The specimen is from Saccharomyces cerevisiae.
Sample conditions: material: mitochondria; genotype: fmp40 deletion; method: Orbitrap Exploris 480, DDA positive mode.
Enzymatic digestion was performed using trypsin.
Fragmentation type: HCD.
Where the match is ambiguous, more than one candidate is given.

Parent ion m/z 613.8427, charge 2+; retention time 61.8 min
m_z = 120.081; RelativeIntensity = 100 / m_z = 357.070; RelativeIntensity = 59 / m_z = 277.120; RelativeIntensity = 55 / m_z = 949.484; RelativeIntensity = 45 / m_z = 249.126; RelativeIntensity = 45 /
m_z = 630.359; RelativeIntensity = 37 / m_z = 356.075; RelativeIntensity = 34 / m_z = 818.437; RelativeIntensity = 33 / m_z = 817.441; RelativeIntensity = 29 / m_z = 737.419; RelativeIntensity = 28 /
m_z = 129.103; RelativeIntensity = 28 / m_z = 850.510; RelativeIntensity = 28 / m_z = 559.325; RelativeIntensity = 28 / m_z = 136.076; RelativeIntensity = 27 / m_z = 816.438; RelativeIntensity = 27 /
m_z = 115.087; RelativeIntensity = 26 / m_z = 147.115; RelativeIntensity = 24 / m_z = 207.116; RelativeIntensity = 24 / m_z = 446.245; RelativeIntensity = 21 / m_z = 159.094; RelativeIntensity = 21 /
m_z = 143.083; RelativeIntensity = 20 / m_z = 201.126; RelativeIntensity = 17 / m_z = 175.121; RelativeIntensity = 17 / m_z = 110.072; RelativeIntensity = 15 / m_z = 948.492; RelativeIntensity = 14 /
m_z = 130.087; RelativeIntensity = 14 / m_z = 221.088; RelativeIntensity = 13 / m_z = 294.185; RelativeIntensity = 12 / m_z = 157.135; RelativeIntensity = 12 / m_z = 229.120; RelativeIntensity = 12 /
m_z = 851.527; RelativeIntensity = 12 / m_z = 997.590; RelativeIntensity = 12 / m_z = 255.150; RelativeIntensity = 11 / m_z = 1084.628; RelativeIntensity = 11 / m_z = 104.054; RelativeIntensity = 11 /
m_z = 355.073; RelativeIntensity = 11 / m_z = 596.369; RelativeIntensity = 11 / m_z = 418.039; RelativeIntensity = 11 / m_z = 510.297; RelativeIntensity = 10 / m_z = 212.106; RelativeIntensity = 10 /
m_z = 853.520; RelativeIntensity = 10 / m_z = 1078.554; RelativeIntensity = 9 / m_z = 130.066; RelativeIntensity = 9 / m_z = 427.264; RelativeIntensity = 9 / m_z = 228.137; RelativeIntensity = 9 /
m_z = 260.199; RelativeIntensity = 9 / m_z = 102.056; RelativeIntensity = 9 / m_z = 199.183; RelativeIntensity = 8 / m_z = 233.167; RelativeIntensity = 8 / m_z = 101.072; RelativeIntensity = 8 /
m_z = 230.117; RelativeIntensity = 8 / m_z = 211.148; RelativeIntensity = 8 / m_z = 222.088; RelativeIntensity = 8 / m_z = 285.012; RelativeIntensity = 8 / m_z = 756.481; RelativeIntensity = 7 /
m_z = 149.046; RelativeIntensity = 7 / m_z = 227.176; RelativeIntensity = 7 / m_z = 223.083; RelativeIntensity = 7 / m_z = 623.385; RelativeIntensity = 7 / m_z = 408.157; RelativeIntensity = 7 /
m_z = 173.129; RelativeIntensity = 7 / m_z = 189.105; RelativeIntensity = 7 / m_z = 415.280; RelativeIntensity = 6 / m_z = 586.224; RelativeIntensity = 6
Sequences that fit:
#1 AASFINLSYIK, 0.99
PTMs: none
Calculated mass: 1225.6707 Da
Precursor error: +0.1 ppm
Intensity explained: 35%
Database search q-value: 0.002
Protein: 2-isopropylmalate synthase 2, mitochondrial (LEU9, Q12166)
Location: 550-560
Observed mass: 1225.671 Da
Specificity: one end was not made by the enzyme
Explained peaks:
- a2, 115.087
- imm(F), 120.081
- y1-H2O, 129.103
- y1-NH3, 130.087
- imm(Y), 136.076
- b2, 143.083
- y1, 147.115
- b3-H2O, 212.106
- b3, 230.117
- y2, 260.199
- y4, 510.297
- y5, 623.385
- y6, 737.419
- y7, 850.510
- b9-H2O, 949.484
- y8, 997.590
- y9, 1084.628